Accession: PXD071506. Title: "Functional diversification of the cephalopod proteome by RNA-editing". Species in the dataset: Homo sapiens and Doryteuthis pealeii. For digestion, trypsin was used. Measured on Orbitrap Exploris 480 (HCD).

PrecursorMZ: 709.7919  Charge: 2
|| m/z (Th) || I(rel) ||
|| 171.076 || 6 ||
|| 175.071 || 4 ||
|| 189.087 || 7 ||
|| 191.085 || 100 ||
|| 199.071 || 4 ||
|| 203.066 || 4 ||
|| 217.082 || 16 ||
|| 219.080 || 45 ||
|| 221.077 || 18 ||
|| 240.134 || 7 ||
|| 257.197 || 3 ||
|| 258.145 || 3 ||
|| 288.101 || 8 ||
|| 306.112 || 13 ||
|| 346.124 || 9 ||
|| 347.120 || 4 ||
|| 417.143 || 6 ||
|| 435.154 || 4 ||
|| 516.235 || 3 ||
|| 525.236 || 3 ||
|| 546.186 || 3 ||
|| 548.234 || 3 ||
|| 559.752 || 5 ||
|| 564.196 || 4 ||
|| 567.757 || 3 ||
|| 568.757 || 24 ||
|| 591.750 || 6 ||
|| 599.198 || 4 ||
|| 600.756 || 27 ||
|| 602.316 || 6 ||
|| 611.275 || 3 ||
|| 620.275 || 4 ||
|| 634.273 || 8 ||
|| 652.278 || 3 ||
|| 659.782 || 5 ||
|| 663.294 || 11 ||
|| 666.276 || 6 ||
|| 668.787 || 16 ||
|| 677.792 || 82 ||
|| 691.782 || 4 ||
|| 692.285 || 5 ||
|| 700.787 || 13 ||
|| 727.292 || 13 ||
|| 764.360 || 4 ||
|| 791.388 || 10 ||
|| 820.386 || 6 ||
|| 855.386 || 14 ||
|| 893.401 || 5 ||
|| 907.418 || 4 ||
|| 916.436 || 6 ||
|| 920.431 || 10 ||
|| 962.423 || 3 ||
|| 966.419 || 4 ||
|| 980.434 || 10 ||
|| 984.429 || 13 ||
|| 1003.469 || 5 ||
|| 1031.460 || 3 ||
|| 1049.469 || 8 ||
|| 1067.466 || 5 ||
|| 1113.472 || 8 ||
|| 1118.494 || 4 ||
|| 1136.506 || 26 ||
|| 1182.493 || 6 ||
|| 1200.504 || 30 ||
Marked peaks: y2 +SD 221.077 | y6 599.198 | y7 +K 727.292 | y8 +K 855.386 | y9 +E 984.429 | y10 +E 1113.472 | y11 +S 1200.504 | y11++ 600.756 | y12++ +M 666.276 | b2 +SM 219.080 | b3 +S 306.112 | b4 +E 435.154 | b5 +E 564.196 | b6 +K 692.285 | b7 +K 820.386 | b8 +S 907.418 | y2-H2O 203.066 | y4-H2O 347.120 | y7-CH4SO 663.294 | y8-CH4SO 791.388 | y9-CH4SO 920.431 | y9-H2O 966.419 | y10-CH4SO 1049.469 | y10-H2O++ 548.234 | y11-CH4SO 1136.506 | y11-H2O 1182.493 | y11-CH4SO++ 568.757 | y11-H2O++ 591.750 | b3-H2O 288.101 | b4-H2O 417.143 | b5-H2O 546.186 | b12-H2O++ 634.273 | a2 191.085 | precursor-CH4SO++ 677.792 | precursor-H2O++ 700.787 | int. SS 175.071 | int. SE-CO 189.087 | int. SE-H2O 199.071 | int. SE 217.082 | int. EK-H2O 240.134 | int. KK 257.197 | int. EK 258.145 | int. SEE 346.124
Best match: SMSEEKKSM[+15.9949]GSSD
Posterior probability: 0.99
Also possible: nothing close
Theoretical neutral mass: 1417.5701 Da; Precursor error: -0.6 ppm; Bond coverage: 9 of 12; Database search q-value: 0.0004; Precursor neutral mass: 1417.569 Da; Stretches of unproven order: M9-S11, S12-D13